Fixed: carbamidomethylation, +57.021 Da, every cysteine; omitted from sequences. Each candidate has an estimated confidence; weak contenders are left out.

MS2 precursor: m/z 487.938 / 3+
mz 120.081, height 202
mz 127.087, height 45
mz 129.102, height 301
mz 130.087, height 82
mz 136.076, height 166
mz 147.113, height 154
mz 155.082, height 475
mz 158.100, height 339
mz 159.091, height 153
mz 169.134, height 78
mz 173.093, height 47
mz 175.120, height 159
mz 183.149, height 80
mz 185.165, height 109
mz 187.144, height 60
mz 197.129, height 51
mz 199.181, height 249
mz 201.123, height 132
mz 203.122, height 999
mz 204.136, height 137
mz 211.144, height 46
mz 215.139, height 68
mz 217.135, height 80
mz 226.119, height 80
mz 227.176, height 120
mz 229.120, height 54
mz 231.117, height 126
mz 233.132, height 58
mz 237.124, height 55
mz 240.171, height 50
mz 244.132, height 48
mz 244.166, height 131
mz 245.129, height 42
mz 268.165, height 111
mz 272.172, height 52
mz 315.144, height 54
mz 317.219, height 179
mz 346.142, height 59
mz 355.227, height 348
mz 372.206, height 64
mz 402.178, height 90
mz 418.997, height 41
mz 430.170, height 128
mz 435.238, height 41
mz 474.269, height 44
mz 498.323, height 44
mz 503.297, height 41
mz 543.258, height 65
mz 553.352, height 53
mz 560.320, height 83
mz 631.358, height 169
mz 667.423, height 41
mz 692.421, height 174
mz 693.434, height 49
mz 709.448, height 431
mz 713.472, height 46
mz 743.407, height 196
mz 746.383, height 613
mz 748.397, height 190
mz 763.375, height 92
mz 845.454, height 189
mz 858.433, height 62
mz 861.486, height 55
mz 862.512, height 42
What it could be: {"ILITYDPDDKIR": "strong"}
Formula: C66H108N16O21
Monoisotopic mass: 1460.7875 Da
Matched intensity: 12%
Bond coverage: 4 of 11
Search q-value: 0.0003
Protein: Cell agglutination protein Mam3 (MAM3, A0ABP0BU17)
Residues: 334-345
Observed mass: 1460.792 Da
Fragment matches: 136.076 = imm(Y), 175.120 = y1, 199.181 = a2, 227.176 = b2, 372.206 = y6++, 743.407 = y6, 858.433 = y7
Further peaks fit a co-eluting peptide: MVDAGWLGK [z=2] - 147.113 = y1, 204.136 = y2, 231.117 = b2, 317.219 = y3, 346.142 = b3, 503.297 = y4, 560.320 = y5, 631.358 = y6, 746.383 = y7, 845.454 = y8

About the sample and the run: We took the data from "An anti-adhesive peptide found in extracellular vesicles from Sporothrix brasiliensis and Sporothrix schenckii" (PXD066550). The material is from Sporothrix sp. Extracellular vesicles were isolated from two sporotrichosis agents, Sporothrix brasiliensis and Sporothrix schenckii, grown on solid medium, and their protein cargo was characterised by label-free proteomics to find shared and species-specific components. Three biological replicates per species were run, mostly in technical duplicate. Enzymatic digestion was performed using trypsin. Note that the data were acquired on Orbitrap Exploris 480 with HCD fragmentation.